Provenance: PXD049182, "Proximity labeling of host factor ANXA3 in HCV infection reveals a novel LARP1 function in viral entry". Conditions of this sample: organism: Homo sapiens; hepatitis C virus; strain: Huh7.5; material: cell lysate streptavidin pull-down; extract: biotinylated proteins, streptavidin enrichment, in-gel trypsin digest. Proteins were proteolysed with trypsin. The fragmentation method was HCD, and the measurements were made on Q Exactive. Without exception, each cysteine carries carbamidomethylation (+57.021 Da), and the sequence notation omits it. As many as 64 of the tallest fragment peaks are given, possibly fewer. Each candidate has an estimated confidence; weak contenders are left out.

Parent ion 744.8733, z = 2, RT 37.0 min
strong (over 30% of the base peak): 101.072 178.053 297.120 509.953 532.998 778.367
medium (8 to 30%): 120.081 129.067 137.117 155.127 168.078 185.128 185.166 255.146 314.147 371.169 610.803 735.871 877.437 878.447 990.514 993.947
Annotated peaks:
101.072  a1
120.081  Imm-F
129.067  internal GA
137.117  y1-H2O
155.127  y1
168.078  b2-H2O
297.120  b3-NH3
314.147  b3
371.169  b4
735.871  prec-H2O++
778.367  y7
877.437  y8
878.447  y8 isotope
990.514  y9
Rank 1: QGQGQLVTCSGAFK[Label:13C(6)15N(2)]
How sure: probable
Chemical formula: C56[13C]6H101N17[15N]2O21S
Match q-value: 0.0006